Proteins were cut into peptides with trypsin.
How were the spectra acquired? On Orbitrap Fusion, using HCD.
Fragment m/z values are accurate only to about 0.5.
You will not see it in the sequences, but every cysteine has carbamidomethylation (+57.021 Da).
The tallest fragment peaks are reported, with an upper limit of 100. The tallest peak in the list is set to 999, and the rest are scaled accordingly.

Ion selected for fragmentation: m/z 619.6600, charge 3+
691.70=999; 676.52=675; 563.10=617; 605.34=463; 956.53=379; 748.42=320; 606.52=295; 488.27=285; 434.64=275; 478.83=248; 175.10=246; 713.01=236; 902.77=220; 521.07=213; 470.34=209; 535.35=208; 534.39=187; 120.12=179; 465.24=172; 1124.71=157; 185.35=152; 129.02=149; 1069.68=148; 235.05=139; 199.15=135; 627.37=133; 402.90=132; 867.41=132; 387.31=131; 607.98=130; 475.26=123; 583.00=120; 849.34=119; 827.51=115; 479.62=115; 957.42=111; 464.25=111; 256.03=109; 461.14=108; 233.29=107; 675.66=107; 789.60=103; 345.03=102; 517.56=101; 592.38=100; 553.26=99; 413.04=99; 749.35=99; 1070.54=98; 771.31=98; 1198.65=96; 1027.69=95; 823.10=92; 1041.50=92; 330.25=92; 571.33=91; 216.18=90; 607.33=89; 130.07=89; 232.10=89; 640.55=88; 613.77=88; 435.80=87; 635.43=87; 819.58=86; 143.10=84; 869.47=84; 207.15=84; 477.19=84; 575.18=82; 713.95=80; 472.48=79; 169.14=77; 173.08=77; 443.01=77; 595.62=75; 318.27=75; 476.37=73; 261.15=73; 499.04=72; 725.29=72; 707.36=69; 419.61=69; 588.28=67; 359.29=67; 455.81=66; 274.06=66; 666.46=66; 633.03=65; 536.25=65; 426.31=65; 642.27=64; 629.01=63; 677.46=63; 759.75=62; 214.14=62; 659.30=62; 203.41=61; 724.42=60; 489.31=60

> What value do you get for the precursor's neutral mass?
Evaluating 3 × (m/z − 1.00728) gives 1855.958 Da.

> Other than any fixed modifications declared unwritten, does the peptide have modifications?
No.

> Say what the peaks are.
[(691.70, "y13++"), (676.52, "b14-H2O++"), (563.10, "y10++"), (956.53, "y8"), (748.42, "y6"), (488.27, "y4"), (478.83, "y8++"), (175.10, "y1"), (120.12, "imm F"), (1124.71, "y10"), (129.02, "b2"), (957.42, "y8 isotope"), (749.35, "y6 isotope"), (1027.69, "y9"), (216.18, "b3"), (613.77, "prec-H2O+++"), (635.43, "y5"), (819.58, "y7"), (318.27, "y5++"), (489.31, "y4 isotope")]

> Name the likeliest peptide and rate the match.
GASFLGLSPAHALFPTDR [secure, 99%]

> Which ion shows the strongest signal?
The peak at m/z 691.70 is y13++: the last 13 residues (GLSPAHALFPTDR), charge 2+.

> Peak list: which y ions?
y1, y4, y5, y6, y7, y8, y9, y10 and y13.

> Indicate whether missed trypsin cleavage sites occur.
It has none.